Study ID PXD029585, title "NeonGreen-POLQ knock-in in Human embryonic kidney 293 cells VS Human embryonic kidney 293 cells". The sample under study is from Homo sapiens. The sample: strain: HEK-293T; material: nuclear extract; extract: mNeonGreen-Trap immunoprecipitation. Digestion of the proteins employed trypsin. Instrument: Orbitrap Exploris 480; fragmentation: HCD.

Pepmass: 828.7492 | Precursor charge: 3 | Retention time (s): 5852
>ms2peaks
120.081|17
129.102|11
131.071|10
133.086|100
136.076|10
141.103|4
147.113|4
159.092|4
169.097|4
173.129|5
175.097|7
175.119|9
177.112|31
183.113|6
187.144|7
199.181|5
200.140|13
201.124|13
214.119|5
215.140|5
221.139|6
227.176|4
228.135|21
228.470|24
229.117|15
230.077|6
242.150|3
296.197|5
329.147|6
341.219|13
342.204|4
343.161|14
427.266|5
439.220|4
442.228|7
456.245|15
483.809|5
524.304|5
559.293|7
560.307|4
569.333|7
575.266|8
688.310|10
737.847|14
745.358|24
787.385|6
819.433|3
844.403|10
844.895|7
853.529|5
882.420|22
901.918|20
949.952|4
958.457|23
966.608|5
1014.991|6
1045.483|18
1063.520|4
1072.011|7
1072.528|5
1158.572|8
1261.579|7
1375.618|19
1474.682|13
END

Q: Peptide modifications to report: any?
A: No modifications to list.

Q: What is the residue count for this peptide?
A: 22 amino acid residues.

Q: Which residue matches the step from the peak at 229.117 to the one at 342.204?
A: It works out to 113.087, which fits leucine or isoleucine (L/I) (residue mass 113.084).

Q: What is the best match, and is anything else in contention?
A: LDINLLDNVVNCLYHGEGAQQR
Estimated confidence: 99%

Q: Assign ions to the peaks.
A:
175.119 → y1
559.293 → y5
745.358 → y7
882.420 → y8
1045.483 → y9
1158.572 → y10
1261.579 → y11
1375.618 → y12
688.310 → y12 2+
1474.682 → y13
737.847 → y13 2+
787.385 → y14 2+
844.403 → y15 2+
901.918 → y16 2+
958.457 → y17 2+
1014.991 → y18 2+
1072.011 → y19 2+
229.117 → b2
342.204 → b3
456.245 → b4
569.333 → b5
949.952 → y17-NH3 2+
1063.520 → y19-NH3 2+
439.220 → b4-NH3
201.124 → a2
199.181 → int. LL-CO
200.140 → int. IN-CO
214.119 → int. NV
227.176 → int. LL
228.135 → int. IN
230.077 → int. DN
329.147 → int. DNV
341.219 → int. INL
343.161 → int. DIN
442.228 → int. LDNV
136.076 → imm. Y

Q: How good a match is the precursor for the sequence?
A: Calc. m/z 828.7482, error +1.2 ppm.

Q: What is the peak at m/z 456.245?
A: The peak at m/z 456.245 is assigned to b4, which represents the first 4 residues (LDIN), charge 1+.